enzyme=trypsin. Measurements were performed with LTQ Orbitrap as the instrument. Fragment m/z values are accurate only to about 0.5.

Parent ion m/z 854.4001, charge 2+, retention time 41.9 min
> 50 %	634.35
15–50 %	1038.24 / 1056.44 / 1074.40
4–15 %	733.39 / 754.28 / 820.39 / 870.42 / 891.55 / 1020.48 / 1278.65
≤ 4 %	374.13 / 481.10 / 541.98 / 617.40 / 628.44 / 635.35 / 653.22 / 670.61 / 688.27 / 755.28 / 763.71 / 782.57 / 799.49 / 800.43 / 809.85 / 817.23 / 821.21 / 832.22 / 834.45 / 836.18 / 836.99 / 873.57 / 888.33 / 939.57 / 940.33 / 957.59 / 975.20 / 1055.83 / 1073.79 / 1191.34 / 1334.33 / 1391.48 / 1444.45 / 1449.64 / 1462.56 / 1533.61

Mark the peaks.
y4+ = 374.13, y6+ +PY = 634.35, y7+ +V = 733.39, y8+ +S = 820.39, y9+ +A = 891.55, y10+ +E = 1020.48, y13+ +SGN = 1278.65, y16++ +GGD = 754.28, b8+ = 688.27, b9+ +E = 817.23, b10+ +A = 888.33, b12+ +SV = 1074.40, b16+ = 1462.56, b17+ +A = 1533.61, y9-H2O+ = 873.57, b10-H2O+ = 870.42, b12-H2O+ = 1056.44, y6+ isotope = 635.35, y8+ isotope = 821.21

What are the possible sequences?
1) SLGGDSGNEASVPYGAAR	99%